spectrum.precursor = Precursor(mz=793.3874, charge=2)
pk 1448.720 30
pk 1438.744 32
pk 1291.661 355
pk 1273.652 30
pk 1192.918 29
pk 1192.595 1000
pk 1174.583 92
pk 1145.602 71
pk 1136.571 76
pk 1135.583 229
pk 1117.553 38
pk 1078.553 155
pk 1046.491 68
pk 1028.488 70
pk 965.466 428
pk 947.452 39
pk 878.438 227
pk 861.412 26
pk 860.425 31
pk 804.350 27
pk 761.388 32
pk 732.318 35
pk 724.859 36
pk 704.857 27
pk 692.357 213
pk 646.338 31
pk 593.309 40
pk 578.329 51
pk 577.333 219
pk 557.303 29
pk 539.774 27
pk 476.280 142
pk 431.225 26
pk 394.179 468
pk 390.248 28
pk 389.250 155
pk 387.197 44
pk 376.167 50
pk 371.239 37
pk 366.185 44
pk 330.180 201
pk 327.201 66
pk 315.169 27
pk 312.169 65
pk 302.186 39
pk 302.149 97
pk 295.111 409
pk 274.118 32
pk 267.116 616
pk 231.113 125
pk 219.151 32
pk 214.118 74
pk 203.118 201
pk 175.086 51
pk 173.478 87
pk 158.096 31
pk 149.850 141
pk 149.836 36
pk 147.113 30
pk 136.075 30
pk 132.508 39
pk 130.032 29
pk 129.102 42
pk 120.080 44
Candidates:
  M(ox)FVGGLSWDTSK(gg)K, 99%
PTMs: oxidation on M1 and a diglycine remnant of ubiquitin on K12; Chemical formula: C70H108N18O22S; Theoretical neutral mass: 1584.7606 Da; Error: -0.2 ppm; Intensity explained: 80%; Cleavages seen: 12 of 12; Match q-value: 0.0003; Organism: Mus musculus; Order not shown by the fragments: none
Matched peaks:
- y1 +K, 147.113
- y2 +K(gg), 389.250
- y3 +S, 476.280
- y4 +T, 577.333
- y5 +D, 692.357
- y6 +W, 878.438
- y7 +S, 965.466
- y8 +L, 1078.553
- y8 2+, 539.774
- y9 +G, 1135.583
- y10 +G, 1192.595
- y11 +V, 1291.661
- y11 2+, 646.338
- y12 +F, 1438.744
- b2 +M(ox)F, 295.111
- b3 +V, 394.179
- y1-H2O, 129.102
- y2-H2O, 371.239
- y6-H2O, 860.425
- y6-NH3, 861.412
- y7-H2O, 947.452
- y9-H2O, 1117.553
- y10-H2O, 1174.583
- y11-H2O, 1273.652
- b2-CH4SO, 231.113
- b3-CH4SO, 330.180
- b3-H2O, 376.167
- b10-CH4SO, 1046.491
- a2, 267.116
- a3, 366.185
- p-CH4SO 2+, 761.388
- int(VGG), 214.118
- int(SW), 274.118
- int(VGGL), 327.201
- int(TSK(gg)), 431.225
- Imm-F, 120.080

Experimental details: Source organism: Mus musculus. Conditions of this sample: material: liver tissue; health: normal tissue. The proteins had been digested by trypsin. Fragmentation: HCD; instrument: Orbitrap Fusion.